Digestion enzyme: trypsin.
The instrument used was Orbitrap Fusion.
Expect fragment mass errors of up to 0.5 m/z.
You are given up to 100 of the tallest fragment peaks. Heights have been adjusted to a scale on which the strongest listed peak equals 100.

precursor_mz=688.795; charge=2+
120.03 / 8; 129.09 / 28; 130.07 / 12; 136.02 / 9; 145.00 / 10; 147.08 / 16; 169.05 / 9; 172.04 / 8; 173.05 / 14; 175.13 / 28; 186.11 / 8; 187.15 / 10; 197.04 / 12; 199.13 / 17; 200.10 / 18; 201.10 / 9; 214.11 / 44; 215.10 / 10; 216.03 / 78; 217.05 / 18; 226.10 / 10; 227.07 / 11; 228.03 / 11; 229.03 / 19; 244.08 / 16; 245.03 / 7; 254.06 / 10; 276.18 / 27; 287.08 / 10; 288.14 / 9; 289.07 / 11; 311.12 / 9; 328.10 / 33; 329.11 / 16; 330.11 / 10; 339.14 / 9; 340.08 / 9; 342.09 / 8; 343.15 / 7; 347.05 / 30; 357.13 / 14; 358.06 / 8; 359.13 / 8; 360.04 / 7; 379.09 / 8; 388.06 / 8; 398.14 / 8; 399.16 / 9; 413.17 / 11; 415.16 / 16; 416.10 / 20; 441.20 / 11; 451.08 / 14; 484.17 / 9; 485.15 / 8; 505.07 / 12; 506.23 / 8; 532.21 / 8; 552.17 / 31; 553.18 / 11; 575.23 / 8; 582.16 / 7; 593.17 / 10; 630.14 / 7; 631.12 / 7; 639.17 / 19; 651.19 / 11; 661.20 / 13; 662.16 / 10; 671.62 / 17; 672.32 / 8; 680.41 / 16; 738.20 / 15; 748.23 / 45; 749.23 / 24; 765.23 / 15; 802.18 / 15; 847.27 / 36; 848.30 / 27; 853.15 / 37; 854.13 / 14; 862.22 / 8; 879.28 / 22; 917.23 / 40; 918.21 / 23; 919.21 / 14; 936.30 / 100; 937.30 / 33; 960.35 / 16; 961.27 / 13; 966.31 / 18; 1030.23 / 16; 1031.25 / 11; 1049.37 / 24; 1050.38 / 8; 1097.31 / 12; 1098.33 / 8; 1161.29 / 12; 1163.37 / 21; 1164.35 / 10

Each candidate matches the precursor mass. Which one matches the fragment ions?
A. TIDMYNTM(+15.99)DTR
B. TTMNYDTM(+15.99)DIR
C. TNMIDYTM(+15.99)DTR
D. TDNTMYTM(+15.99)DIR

TNMIDYTM(+15.99)DTR, choice C. Matching b and y ions: 7 for A, 3 for B, 11 for C and 4 for D.

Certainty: secure
Peaks accounted for: 136.02 -> immonium Y, 175.13 -> y1, 199.13 -> b2-NH3, 216.03 -> b2, 276.18 -> y2, 347.05 -> b3, 575.23 -> b5, 639.17 -> y5, 738.20 -> b6, 802.18 -> y6, 917.23 -> y7, 918.21 -> y7 13C, 1030.23 -> y8, 1031.25 -> y8 13C, 1161.29 -> y9